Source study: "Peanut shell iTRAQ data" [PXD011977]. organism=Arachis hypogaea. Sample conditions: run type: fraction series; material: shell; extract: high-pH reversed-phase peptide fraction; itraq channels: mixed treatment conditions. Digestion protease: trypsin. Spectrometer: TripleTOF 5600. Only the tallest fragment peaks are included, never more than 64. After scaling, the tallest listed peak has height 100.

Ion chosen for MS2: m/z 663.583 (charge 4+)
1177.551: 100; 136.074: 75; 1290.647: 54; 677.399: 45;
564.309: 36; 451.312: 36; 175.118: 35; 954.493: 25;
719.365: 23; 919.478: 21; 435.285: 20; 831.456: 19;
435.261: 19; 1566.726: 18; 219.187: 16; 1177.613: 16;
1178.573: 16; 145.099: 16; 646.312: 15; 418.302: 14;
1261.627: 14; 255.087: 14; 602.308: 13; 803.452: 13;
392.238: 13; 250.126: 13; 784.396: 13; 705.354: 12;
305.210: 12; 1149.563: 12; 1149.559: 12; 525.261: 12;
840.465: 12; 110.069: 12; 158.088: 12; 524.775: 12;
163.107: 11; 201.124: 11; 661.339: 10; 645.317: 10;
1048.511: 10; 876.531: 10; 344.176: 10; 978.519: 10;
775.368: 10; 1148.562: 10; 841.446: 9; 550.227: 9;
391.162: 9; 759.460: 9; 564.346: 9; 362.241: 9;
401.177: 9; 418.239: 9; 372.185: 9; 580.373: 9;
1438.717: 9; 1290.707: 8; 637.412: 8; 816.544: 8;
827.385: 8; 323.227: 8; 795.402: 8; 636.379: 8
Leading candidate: (+304.21)-LRDDDEELFEMNYIEFIR 90%
Elemental formula: C111[13C]7H179N28[15N]O38S | Calculated monoisotopic mass: 2650.2892 Da | Precursor neutral mass: 2650.303 Da
Fragment annotation: 175.118 y(1), 564.309 y(4), 677.399 y(5), 840.465 y(6), 954.493 y(7), 418.302 b(1), 919.478 b(5), 1048.511 b(6), 1177.551 b(7), 1290.647 b(8), 719.365 b(9)²⁺, 418.239 y(3)-NH3, 775.368 b(10)-NH3²⁺, 1149.563 a(7), 136.074 imm(Y)